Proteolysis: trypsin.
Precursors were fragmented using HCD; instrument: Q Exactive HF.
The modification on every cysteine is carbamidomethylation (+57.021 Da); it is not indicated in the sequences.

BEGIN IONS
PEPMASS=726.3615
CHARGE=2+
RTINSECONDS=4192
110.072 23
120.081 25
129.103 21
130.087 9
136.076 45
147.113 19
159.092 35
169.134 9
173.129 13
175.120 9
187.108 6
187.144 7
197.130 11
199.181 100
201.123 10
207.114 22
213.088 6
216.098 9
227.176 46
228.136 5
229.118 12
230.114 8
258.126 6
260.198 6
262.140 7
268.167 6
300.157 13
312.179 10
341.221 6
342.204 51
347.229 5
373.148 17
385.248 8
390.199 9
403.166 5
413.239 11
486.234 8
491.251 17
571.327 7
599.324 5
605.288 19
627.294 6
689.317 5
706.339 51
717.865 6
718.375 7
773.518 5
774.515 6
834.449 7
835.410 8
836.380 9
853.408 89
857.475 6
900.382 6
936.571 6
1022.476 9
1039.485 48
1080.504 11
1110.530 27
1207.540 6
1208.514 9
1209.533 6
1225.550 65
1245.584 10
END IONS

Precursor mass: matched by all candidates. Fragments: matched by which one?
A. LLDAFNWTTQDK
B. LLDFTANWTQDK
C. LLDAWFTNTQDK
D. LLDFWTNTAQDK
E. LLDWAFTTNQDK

(C)
The b and y ions that match come to 10 for A, 8 for B, 14 for C, 7 for D and 11 for E.

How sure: very strong, 99%
Interpreted peaks:
147.113  y(1)
262.140  y(2)
390.199  y(3)
491.251  y(4)
605.288  y(5)
706.339  y(6)
853.408  y(7)
1039.485  y(8)
1110.530  y(9)
1225.550  y(10)
227.176  b(2)
342.204  b(3)
413.239  b(4)
599.324  b(5)
129.103  y(1)-H2O
130.087  y(1)-NH3
689.317  y(6)-NH3
836.380  y(7)-NH3
1207.540  y(10)-H2O
1208.514  y(10)-NH3
199.181  a(2)
385.248  a(4)
571.327  a(5)
201.123  LD-CO internal
216.098  TN internal
229.118  LD internal
230.114  TQ internal
258.126  AW internal
300.157  LDA internal
373.148  DAW internal
486.234  LDAW internal
120.081  Imm-F
159.092  Imm-W